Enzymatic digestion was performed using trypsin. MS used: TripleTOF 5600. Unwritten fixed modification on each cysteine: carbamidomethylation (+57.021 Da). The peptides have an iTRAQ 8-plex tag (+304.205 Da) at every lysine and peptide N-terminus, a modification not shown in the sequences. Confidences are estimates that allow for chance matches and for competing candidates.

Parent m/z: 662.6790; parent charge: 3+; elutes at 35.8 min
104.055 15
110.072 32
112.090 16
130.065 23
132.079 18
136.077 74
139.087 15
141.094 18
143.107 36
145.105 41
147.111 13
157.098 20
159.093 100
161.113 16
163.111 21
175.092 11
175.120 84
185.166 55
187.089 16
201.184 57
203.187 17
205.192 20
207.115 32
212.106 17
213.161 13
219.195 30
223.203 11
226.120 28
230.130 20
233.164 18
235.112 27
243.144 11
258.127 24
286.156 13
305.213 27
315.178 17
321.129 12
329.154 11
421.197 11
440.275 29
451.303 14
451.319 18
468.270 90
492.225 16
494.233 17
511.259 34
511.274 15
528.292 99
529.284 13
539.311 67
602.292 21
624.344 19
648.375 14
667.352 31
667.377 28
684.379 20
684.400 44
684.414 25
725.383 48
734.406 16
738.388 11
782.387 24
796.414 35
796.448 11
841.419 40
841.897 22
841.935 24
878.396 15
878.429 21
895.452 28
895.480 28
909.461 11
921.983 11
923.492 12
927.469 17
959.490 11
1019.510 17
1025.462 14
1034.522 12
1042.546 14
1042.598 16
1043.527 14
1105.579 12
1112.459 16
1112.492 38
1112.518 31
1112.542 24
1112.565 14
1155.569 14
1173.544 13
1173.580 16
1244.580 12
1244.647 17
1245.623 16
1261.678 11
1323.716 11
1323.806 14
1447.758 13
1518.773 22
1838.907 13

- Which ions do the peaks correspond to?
  175.120 [y1+ +R] | 528.292 [y4+ +PQQ] | 684.400 [y5+ +R] | 1518.773 [y12+] | 468.270 [b1+ +Y] | 539.311 [b2+ +A] | 725.383 [b3+ +W] | 796.414 [b4+ +A] | 927.469 [b5+ +M] | 286.156 [y2-NH3+] | 511.259 [y4-NH3+] | 667.352 [y5-NH3+] | 782.387 [y6-NH3+] | 895.480 [y7-NH3+] | 1042.546 [y8-NH3+] | 1173.580 [y9-NH3+] | 909.461 [b5-H2O+] | 440.275 [a1+] | 104.055 [M immonium] | 136.077 [Y immonium] | 159.093 [W immonium] | 305.213 [cleaved tag]

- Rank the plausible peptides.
  YAWAMFLDRPQQR [secure, 99%]

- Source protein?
  dipeptidyl-peptidase IV (DPP9, A0ABI8AR49), residues 404 to 416.

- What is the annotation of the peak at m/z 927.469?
  Peak m/z 927.469 -> b5+: the first 5 residues (YAWAM), charge 1+.

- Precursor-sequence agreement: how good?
  We calculate m/z 662.6822, so the error is -4.9 ppm.

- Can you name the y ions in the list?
  y1, y4, y5 and y12.